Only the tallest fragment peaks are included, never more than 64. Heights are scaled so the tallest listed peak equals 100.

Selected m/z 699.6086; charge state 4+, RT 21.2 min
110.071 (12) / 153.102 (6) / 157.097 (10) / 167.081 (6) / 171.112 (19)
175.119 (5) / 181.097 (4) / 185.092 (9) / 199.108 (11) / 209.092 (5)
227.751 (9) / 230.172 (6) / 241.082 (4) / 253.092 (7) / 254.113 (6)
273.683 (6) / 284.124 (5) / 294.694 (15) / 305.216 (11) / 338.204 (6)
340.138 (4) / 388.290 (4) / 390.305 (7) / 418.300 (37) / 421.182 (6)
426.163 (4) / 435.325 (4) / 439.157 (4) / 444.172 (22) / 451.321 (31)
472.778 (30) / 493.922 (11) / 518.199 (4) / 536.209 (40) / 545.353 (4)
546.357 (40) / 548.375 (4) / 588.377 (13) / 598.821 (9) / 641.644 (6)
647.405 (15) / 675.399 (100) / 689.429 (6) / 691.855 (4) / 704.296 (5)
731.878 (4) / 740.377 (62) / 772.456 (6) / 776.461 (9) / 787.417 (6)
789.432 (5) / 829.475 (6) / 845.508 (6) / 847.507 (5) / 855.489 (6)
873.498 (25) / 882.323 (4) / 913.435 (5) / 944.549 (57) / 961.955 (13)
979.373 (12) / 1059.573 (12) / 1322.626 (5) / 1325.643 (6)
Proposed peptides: {"[TMTpro]-LQEPTPSSGDPGEHDPASTHK[TMTpro]": "99%"}
Molecular formula: C107[13C]14H189N29[15N]4O42
Calculated monoisotopic mass: 2794.4019 Da
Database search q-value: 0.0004
Protein match: E3 ubiquitin/ISG15 ligase TRIM25 (TRIM25, Q14258)
Observed mass: 2794.405 Da
Interpreted peaks: 110.071 is immonium H, 157.097 is internal PS-28, 167.081 is internal PS-18, 171.112 is internal PT-28, 181.097 is internal PT-18, 185.092 is internal PS, 199.108 is internal PT, 253.092 is internal HD, 284.124 is internal PGE, 294.694 is y2^2, 305.216 is cleaved tag, 390.305 is a1, 418.300 is b1, 421.182 is internal PGEH, 439.157 is internal GEHD, 444.172 is internal PSSGD, 451.321 is y1, 472.778 is y6^2, 493.922 is y11^3, 536.209 is internal PGEHD, 546.357 is b2, 588.377 is y2, 598.821 is y8^2, 641.644 is y16^3, 647.405 is a3, 675.399 is b3, 689.429 is y3, 691.855 is y10^2, 731.878 is y11-17^2, 740.377 is y11^2, 772.456 is b4, 776.461 is y4, 829.475 is y5-18, 845.508 is a5, 847.507 is y5, 855.489 is b5-18, 873.498 is b5, 913.435 is y15^2, 944.549 is y6, 961.955 is y16^2, 1059.573 is y7

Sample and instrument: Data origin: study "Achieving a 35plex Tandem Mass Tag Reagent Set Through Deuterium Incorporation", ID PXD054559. Sample species: Homo sapiens. Sample conditions: material: cells. Protein digestion was performed with trypsin. Fragmentation method: HCD.